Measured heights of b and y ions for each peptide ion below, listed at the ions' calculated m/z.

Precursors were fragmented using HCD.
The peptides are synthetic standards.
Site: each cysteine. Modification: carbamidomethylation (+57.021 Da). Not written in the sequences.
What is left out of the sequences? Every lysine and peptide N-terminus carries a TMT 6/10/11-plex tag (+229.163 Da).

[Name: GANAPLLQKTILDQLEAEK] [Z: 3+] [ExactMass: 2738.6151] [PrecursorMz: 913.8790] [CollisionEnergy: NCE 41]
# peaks
287.192  27 "b1"
358.229  33 "b2"
376.276  71 "y1"
472.272  100 "b3"
505.318  28 "y2"
543.309  85 "b4"
576.355  57 "y3"
640.362  16 "b5"
676.427  36 "b9(2+)"
705.398  34 "y4"
726.951  36 "b10(2+)"
753.446  41 "b6"
783.493  11 "b11(2+)"
818.482  16 "y5"
840.035  5 "b12(2+)"
866.530  31 "b7"
897.548  25 "b13(2+)"
946.541  27 "y6"
961.577  12 "b14(2+)"
994.588  20 "b8"
1061.568  16 "y7"
1099.164  10 "y15(2+)"
1174.652  17 "y8"
1287.736  5 "y9"

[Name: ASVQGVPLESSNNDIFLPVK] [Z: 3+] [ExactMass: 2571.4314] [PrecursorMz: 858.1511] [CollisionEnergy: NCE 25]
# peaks
286.702  8 "y3(2+)"
376.276  12 "y1"
572.397  96 "y3"
615.366  4 "b4"
672.388  4 "b5"
685.481  24 "y4"
771.456  100 "b6"
832.549  32 "y5"
901.498  8 "y14(2+)"
945.633  4 "y6"
981.593  8 "b8"
1110.636  12 "b9"
1197.668  4 "b10"

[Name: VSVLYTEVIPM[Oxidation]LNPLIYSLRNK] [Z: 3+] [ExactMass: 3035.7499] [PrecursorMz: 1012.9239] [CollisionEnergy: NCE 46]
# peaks
329.239  25 "b1"
376.276  23 "y1"
416.271  47 "b2"
490.319  12 "y2"
515.339  67 "b3"
628.423  100 "b4"
666.914  11 "y9(2+)"
791.486  46 "b5"
846.536  10 "y5"
892.534  25 "b6"
1009.599  14 "y6"
1021.577  49 "b7"
1120.645  12 "b8"
1122.683  8 "y7"
1332.820  21 "y9"
1446.863  7 "y10"